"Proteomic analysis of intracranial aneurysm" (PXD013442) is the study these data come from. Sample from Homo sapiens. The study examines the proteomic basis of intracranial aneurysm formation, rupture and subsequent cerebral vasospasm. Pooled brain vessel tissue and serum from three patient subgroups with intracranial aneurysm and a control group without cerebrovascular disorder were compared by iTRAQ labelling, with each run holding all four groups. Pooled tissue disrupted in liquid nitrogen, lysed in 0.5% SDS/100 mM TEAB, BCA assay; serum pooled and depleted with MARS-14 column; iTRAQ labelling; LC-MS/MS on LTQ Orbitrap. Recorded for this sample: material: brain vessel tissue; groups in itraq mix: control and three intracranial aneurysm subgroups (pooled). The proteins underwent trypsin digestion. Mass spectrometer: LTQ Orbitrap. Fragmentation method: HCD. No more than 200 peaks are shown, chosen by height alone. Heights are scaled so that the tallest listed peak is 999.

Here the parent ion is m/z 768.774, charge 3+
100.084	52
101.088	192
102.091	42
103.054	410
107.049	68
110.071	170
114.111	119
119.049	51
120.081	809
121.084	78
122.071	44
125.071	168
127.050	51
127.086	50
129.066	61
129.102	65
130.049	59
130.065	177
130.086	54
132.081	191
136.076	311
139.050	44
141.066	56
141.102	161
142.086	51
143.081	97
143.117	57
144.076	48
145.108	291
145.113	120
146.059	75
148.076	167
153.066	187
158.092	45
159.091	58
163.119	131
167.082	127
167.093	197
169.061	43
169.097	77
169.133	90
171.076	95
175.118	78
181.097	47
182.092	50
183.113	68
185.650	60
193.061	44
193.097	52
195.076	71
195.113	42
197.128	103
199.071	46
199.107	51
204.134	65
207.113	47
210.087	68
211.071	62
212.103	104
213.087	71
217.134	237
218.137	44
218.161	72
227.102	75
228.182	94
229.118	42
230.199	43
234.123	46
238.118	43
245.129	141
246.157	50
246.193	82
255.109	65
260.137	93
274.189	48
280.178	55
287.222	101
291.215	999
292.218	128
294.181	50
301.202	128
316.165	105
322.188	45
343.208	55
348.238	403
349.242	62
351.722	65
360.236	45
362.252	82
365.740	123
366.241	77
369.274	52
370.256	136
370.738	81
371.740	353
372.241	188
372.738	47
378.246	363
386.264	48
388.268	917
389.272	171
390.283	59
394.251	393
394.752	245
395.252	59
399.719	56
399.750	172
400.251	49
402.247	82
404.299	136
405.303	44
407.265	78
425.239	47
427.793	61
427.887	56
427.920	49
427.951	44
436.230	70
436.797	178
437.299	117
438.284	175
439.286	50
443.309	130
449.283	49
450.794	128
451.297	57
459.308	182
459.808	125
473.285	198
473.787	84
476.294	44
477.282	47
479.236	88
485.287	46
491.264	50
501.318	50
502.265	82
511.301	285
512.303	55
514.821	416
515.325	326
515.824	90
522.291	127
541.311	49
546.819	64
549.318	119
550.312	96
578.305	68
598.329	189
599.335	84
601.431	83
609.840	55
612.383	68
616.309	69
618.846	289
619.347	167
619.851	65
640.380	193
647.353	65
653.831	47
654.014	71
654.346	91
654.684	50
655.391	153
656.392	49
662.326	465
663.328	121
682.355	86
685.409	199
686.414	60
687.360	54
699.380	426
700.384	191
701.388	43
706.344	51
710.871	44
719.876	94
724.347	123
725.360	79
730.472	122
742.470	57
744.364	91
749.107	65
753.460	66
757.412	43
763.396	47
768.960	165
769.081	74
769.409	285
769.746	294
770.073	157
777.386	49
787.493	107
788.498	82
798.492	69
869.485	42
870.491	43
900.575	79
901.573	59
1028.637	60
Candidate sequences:
#1 [iTRAQ4plex]-K[iTRAQ4plex]ALEGLQYPFAVTSYGK[iTRAQ4plex]: very high, 99%
Molecular formula: C100[13C]9H170N23[15N]3O28; Calculated monoisotopic mass: 2303.2891 Da; Explained intensity: 30%; Bonds covered: 11 of 16; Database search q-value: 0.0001; From protein: Nidogen-1 (NID1, P14543); Position in protein: 1145-1161; Protein's organism: Homo sapiens; Stretches of unproven order: K1-L3, Y8-F10, A11-V12
Interpreted peaks: 114.111 = reporter; 120.081 = imm F; 121.084 = imm F 13C; 136.076 = imm Y; 274.189 = y1-NH3; 291.215 = y1; 292.218 = y1 13C; 316.165 = PFA internal; 348.238 = y2; 349.242 = y2 13C; 365.740 = b4^2; 366.241 = b4^2 13C; 394.251 = b5^2; 394.752 = b5^2 13C; 395.252 = b5^2 13C2; 450.794 = b6^2; 451.297 = b6^2 13C; 502.265 = LQYP internal; 511.301 = y3; 512.303 = y3 13C; 514.821 = b7^2; 515.325 = b7^2 13C; 515.824 = b7^2 13C2; 598.329 = y4; 599.335 = y4 13C; 601.431 = b3; 682.355 = y5-NH3; 699.380 = y5; 700.384 = y5 13C; 701.388 = y5 13C2; 730.472 = b4; 787.493 = b5; 788.498 = b5 13C; 869.485 = y7; 870.491 = y7 13C; 900.575 = b6; 901.573 = b6 13C; 1028.637 = b7